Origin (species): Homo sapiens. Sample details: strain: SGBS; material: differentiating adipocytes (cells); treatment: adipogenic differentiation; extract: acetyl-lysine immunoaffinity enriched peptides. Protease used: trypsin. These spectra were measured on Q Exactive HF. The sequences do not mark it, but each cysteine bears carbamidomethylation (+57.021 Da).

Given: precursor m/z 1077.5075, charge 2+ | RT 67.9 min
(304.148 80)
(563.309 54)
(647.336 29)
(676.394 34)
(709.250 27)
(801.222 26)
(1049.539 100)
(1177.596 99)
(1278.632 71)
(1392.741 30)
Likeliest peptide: SLQNCCLTGAGCGVLSSTLR (90%)
Modifications: only the fixed ones
Theoretical neutral mass: 2153.0027 Da
Precursor mass error: -1.1 ppm
Explained intensity: 65%
From protein: Ribonuclease inhibitor (RNH1, P13489)
Position in protein: 91-110
Measured neutral mass: 2153.000 Da
Peptide ends: one end was not made by the enzyme
Order taken from the database: S1-L7, G9-A10, G11-V14, S16-R20
Assignments: 563.309: y5, 676.394: y6, 1049.539: y10, 1177.596: y12, 1278.632: y13